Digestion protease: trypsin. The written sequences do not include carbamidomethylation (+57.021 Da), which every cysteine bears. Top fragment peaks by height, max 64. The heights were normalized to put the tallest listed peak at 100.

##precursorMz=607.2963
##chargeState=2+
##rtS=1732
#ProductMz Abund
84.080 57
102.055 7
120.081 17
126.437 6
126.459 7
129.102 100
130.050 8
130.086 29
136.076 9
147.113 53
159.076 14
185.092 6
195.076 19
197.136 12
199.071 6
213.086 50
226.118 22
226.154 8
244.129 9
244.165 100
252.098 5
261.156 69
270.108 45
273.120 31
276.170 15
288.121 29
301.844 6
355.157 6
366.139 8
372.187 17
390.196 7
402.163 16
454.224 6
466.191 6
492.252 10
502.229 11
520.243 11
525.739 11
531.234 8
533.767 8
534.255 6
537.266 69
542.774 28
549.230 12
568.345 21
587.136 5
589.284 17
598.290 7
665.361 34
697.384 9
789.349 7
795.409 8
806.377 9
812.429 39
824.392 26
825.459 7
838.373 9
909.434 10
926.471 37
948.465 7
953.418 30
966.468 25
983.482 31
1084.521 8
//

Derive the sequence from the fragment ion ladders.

The neutral mass of the precursor (m/z 607.2963, 2+) is 1212.578 Da.

y ions: C-terminus first, starting mass water plus a proton (19.018):
y1 147.113: +128.095 = K
y2 261.156: +114.043 = N
y3 390.196: +129.040 = E
y4 537.266: +147.070 = F
y5 665.361: +128.095 = K
y6 812.429: +147.068 = F
y7 926.471: +114.042 = N
y8 983.482: +57.011 = G
The gap from the last y ion to the whole peptide (MH+) is 230.10, which corresponds to possibly E + T, or M + V (order not shown)

b ladder, read from the N-terminal end, beginning with a proton (1.007):
b1 130.050: +129.043 = a gap consistent with E
b3 288.121: +158.071 = possibly A + S, or G + T (order not shown)
b4 402.163: +114.042 = N
b5 549.230: +147.067 = F
b7 824.392: +275.162 = possibly F + K (order not shown)
MH+ minus water minus the last b ion: 371.18 = an open gap

Given the precursor mass, the b ion at 130.050 and the y ion at 983.482 break bonds that are 101.06 apart: T

These singly charged ions give only part of the sequence: <gap 129.043>TGNFKFENK.

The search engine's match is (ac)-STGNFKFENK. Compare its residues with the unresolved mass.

(ac)-S weighs 129.043, for the gap of 129.043.
Its calculated mass is 1212.578 Da, and the precursor gives 1212.578.

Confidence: very high
Marked peaks: imm K-NH3 = 84.080; a1 = 102.055; imm F = 120.081; y1-H2O = 129.102; b1 = 130.050; y1-NH3 = 130.086; y1 = 147.113; internal TG = 159.076; b2-H2O = 213.086; y2-NH3 = 244.129; y2 = 261.156; b3-H2O = 270.108; internal TGN = 273.120; internal FK = 276.170; b3 = 288.121; y3-H2O = 372.187; y3 = 390.196; b4 = 402.163; y8 2+ = 492.252; y4-NH3 = 520.243; y9-H2O 2+ = 533.767; y9-NH3 2+ = 534.255; y4 = 537.266; y9 2+ = 542.774; b5 = 549.230; parent-H2O 2+ = 598.290; y5 = 665.361; y6-NH3 = 795.409; b7-H2O = 806.377; y6 = 812.429; b7 = 824.392; y7-NH3 = 909.434; y7 = 926.471; y8-NH3 = 966.468; y8 = 983.482